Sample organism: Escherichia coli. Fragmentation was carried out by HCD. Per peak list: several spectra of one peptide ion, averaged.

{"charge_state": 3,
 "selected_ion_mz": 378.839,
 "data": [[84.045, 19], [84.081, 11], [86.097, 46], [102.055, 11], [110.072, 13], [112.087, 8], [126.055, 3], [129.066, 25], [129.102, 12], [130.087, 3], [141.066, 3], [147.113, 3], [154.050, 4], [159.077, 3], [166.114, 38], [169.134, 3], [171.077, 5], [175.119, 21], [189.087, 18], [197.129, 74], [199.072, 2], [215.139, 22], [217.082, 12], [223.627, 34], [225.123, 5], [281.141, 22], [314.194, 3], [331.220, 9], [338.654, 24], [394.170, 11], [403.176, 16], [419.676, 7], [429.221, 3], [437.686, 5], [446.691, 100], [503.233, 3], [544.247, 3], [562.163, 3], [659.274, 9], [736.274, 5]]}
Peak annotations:
mz,ion
446.691,y7++
86.097,imm. L/I
166.114,y2++
223.627,y3++
338.654,y5++
281.141,y4++
215.139,a2
175.119,y1
84.045,imm. E-H2O
189.087,SE-CO internal
403.176,y6++
217.082,SE internal
102.055,a1
394.170,y6-H2O++
659.274,y5-NH3
331.220,y2
112.087,imm. R-NH3
225.123,b2-H2O
437.686,y7-H2O++
314.194,y2-NH3
544.247,y4-NH3
429.221,y3-NH3
503.233,y8++
199.072,SE-H2O internal
Call: EISEDDDRR (0.99)
Intensity explained: 72%
Bonds covered: 8 of 8
Protein: Ribosome-recycling factor (frr, P0A805)
Order taken from the database: none